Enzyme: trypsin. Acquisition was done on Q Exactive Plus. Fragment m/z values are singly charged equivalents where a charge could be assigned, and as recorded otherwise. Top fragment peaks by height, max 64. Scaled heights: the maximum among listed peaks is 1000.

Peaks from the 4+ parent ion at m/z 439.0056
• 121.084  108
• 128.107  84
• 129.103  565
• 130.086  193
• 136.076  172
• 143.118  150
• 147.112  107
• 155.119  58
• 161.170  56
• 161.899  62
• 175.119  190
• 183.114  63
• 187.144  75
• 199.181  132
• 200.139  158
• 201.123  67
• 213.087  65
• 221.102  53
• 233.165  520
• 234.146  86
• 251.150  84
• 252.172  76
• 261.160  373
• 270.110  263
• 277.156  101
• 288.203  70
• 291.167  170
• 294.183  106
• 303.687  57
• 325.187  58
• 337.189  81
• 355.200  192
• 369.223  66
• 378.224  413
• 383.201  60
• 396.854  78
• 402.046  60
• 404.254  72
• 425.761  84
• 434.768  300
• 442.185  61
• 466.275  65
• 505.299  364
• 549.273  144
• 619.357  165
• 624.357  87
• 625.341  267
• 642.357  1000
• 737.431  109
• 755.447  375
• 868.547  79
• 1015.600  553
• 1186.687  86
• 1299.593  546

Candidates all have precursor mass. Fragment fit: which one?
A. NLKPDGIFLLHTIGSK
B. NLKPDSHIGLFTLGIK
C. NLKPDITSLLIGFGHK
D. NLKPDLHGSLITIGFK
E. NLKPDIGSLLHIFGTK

Result: A, NLKPDGIFLLHTIGSK. b and y ion matches: 11 for A, 1 for B, 1 for C, 2 for D and 2 for E.

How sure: very high, 99%
Identified fragments: y1-H2O = 129.10, y1-NH3 = 130.09, y1 = 147.11, a2 = 200.14, int(PD) = 213.09, int(IF-CO) = 233.17, y2 = 234.15, int(LH) = 251.15, int(IF) = 261.16, int(PDG) = 270.11, y3 = 291.17, y7-H2O 2+ = 369.22, y7 2+ = 378.22, y4 = 404.25, y8-H2O 2+ = 425.76, y8 2+ = 434.77, y5 = 505.30, y6-H2O = 624.36, b6 = 625.34, y6 = 642.36, y7-H2O = 737.43, y7 = 755.45, y9 = 1015.60